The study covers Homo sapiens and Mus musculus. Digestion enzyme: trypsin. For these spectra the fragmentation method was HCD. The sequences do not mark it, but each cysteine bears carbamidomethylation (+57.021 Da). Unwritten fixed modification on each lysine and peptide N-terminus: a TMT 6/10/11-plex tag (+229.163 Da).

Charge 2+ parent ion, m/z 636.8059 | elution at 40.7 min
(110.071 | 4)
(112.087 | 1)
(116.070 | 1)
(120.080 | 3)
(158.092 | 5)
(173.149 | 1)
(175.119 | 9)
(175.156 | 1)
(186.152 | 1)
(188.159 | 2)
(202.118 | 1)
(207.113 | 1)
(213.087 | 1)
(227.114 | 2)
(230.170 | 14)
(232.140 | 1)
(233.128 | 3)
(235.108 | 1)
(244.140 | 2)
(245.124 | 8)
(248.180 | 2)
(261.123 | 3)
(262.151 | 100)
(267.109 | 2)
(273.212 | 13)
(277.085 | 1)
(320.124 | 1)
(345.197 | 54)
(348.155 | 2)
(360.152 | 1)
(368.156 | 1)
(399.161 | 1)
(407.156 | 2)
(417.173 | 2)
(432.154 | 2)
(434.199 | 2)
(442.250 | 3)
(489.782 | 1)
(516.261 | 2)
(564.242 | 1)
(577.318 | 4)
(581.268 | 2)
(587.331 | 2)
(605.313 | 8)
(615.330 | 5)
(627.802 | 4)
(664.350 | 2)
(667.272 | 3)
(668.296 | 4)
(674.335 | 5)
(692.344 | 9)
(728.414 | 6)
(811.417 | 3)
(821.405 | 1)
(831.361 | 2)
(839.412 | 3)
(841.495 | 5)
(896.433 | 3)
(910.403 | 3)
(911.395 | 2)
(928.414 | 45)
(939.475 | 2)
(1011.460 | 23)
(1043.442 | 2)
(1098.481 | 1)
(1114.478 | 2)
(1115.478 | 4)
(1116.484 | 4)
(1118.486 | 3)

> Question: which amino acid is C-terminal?
Arginine, R.

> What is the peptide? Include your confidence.
DPYSFGDSR
Est. probability: 99%

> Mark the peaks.
262.15 is y2 | 345.20 is b1 | 928.41 is y8 | 1011.46 is b7 | 230.17 is whole tag | 175.12 is y1 | 692.34 is b4 | 245.12 is y2-NH3 | 605.31 is b3 | 158.09 is y1-NH3 | 674.34 is b4-H2O | 577.32 is a3 | 627.80 is parent-H2O++ | 668.30 is y6 | 896.43 is b6 | 233.13 is internal-PY-CO | 442.25 is b2 | 667.27 is internal-PYSFGD | 120.08 is Imm-F | 839.41 is b5 | 811.42 is a5 | 261.12 is internal-PY | 910.40 is y8-H2O | 911.40 is y8-NH3 | 664.35 is a4 | 348.16 is internal-PYS | 244.14 is y2-H2O | 417.17 is y4-NH3 | 831.36 is y7 | 407.16 is internal-SFGD | 434.20 is y4 | 581.27 is y5 | 360.15 is y3-NH3 | 320.12 is internal-FGD | 564.24 is y5-NH3 | 235.11 is internal-SF | 112.09 is Imm-R-NH3 | 207.11 is internal-SF-CO | 821.41 is b5-H2O

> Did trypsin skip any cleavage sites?
Missed sites: 0.

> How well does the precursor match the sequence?
From the calculated m/z, 636.8065, an error of -1.0 ppm follows.

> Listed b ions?
b1, b2, b3, b4, b5, b6 and b7.

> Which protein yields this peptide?
Nuclear receptor coactivator 5 (Ncoa5, Q91W39, Mus musculus), residues 14 to 22.